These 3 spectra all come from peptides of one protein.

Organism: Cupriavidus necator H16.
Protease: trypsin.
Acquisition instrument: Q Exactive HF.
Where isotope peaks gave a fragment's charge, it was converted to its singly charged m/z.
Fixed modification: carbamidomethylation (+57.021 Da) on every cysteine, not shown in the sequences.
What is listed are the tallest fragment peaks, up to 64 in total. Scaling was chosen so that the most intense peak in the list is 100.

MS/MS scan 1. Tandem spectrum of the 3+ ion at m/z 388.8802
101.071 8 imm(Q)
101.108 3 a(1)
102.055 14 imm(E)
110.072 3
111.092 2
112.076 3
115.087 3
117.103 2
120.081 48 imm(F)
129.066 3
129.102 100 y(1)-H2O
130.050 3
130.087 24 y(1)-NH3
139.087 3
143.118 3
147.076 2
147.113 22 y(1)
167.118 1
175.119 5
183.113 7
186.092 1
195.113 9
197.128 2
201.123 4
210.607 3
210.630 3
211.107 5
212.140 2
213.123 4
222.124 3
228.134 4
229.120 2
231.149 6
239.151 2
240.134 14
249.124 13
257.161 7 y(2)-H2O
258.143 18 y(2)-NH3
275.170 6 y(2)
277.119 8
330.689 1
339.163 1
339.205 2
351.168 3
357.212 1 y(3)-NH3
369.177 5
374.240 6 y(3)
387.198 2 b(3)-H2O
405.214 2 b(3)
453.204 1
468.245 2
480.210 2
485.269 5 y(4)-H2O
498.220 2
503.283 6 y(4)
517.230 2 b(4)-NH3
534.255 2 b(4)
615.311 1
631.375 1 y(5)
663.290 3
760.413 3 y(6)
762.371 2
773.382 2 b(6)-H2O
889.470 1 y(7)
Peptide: KFEEKEVQK [almost certain, 99%]

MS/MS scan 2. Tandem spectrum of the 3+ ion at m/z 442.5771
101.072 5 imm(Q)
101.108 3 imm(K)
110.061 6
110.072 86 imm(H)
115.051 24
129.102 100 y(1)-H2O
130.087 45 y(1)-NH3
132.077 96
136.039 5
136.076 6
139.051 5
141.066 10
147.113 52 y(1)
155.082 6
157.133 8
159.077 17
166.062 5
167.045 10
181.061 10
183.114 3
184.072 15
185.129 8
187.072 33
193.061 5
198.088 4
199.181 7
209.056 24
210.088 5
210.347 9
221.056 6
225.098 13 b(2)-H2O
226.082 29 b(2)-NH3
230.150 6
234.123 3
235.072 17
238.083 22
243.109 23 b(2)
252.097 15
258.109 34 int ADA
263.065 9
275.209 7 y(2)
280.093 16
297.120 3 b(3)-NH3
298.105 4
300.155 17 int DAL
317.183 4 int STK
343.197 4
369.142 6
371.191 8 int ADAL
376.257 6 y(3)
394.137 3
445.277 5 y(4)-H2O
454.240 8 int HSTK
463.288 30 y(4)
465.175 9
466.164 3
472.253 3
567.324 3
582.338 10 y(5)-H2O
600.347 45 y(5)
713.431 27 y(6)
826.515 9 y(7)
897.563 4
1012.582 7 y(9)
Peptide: NQADALIHSTKK [almost certain, 99%]

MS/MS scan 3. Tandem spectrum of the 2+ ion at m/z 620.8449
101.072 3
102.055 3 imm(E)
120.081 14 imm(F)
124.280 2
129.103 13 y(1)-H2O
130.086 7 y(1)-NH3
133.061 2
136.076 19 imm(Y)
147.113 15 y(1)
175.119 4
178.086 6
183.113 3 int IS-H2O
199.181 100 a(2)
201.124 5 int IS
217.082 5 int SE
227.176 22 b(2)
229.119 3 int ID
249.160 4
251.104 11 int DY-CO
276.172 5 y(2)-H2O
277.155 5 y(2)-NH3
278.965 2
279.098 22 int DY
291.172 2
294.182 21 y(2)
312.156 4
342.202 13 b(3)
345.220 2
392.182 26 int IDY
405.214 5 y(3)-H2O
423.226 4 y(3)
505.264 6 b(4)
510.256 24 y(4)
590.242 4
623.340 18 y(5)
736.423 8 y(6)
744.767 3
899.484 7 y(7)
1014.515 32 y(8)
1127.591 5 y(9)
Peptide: IIDYIISEFK [almost certain, 99%]

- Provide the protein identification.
  Chaperone protein DnaK (dnaK, Q0K757).

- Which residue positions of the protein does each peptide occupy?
  KFEEKEVQK (76-84), IIDYIISEFK (237-246), NQADALIHSTKK (538-549).

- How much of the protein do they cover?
  That is 31 of 650 residues, so 5%.